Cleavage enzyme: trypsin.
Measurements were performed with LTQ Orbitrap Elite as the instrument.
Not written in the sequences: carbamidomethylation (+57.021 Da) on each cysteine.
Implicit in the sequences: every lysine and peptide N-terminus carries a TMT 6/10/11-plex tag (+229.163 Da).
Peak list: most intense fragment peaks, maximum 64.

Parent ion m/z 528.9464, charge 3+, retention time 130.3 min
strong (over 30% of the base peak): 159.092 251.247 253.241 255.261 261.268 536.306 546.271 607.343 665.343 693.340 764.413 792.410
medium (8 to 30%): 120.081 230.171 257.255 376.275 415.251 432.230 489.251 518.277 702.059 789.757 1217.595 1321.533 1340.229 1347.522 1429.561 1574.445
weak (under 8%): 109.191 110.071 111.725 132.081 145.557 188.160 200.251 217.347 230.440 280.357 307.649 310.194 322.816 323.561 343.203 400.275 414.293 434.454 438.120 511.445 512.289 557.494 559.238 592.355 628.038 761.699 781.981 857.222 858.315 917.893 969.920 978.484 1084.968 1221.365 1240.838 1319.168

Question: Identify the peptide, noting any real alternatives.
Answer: SDGGFVWACK
Reliability: 0.99

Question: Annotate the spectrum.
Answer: 120.081: imm F | 159.092: imm W | 230.171: tag ion | 376.275: y1+ | 432.230: b2+ | 489.251: b3+ | 518.277: a4+ | 536.306: y2+ | 546.271: b4+ | 607.343: y3+ | 665.343: a5+ | 693.340: b5+ | 764.413: a6+ | 792.410: b6+ | 978.484: b7+

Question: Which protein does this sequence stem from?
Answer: Isocitrate dehydrogenase [NADP] (I1VYX6), residues 298 to 307 (shared; other genes: 3).

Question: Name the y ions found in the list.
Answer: y1, y2 and y3.

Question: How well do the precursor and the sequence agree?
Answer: Error +0.1 ppm vs. calculated m/z 528.9463.

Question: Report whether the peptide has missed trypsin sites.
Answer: None present.